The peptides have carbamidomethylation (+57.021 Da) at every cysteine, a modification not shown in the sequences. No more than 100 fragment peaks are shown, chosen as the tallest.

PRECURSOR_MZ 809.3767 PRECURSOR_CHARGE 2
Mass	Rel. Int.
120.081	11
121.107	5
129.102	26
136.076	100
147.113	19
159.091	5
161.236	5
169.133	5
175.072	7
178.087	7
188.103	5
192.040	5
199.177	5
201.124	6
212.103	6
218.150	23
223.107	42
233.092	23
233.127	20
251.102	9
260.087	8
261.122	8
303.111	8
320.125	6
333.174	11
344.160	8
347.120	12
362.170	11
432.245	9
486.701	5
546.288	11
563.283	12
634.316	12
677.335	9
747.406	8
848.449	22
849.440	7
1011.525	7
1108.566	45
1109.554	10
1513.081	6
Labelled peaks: [(147.113, "y1"), (218.150, "y2"), (333.174, "y3"), (432.245, "y4"), (563.283, "y5"), (634.316, "y6"), (747.406, "y7"), (848.449, "y8"), (1011.525, "y9"), (1108.566, "y10"), (251.102, "b2"), (129.102, "y1-H2O"), (201.124, "y2-NH3"), (233.092, "b2-H2O"), (320.125, "b3-H2O"), (223.107, "a2"), (175.072, "internal SS"), (233.127, "internal PY-CO"), (260.087, "internal SGD"), (261.122, "internal PY"), (344.160, "internal PYT-H2O"), (347.120, "internal SSGD"), (362.170, "internal PYT"), (546.288, "internal PYTLA"), (677.335, "internal PYTLAM"), (136.076, "Y immonium")]
Putative IDs: {"YSSGDPYTLAMVDAK": "99%"}
Mods: none | Chemical formula: C71H108N16O25S | Share of listed intensity explained: 83% | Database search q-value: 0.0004 | Neutral mass: 1616.739 Da

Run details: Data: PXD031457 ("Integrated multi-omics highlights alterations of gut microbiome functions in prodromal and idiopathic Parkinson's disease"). Conditions of this sample: organism: human gut metagenome; material: feces. Digested with trypsin. The instrument was Q Exactive HF.